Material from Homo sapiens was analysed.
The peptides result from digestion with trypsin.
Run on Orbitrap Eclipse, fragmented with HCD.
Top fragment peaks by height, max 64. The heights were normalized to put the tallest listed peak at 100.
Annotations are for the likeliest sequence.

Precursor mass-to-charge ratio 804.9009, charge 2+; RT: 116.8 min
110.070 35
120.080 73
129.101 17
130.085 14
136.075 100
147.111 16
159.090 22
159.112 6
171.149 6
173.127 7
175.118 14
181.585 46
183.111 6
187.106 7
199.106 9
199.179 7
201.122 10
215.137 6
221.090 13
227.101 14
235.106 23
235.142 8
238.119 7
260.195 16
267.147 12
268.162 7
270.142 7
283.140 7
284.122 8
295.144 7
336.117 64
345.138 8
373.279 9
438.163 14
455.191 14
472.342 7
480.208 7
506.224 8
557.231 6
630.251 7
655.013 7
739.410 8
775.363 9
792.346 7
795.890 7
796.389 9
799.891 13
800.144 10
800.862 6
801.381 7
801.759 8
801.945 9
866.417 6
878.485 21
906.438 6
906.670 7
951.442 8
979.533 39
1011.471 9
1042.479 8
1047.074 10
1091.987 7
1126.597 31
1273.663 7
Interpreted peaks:
  147.111 y(1) +K
  260.195 y(2) +L
  373.279 y(3) +I
  472.342 y(4) +V
  878.485 y(8)
  979.533 y(9) +T
  1126.597 y(10) +F
  1273.663 y(11) +F
  221.090 b(2) +YG
  336.117 b(3) +D
  630.251 b(5) +FF
  129.101 y(1)-H2O
  130.085 y(1)-NH3
  795.890 parent-H2O++
  796.389 parent-NH3++
  235.106 internal AY
  345.138 internal TGDA
  120.080 imm. F
  136.075 imm. Y
What it could be:
#1 YGDFFTGDAYVILK (confident)
Modified residues: none; Monoisotopic mass: 1607.7872 Da; Share of listed intensity explained: 51%; Termini: one end was not made by the enzyme; Residues whose order the peaks leave open: Y1-G2, G7-Y10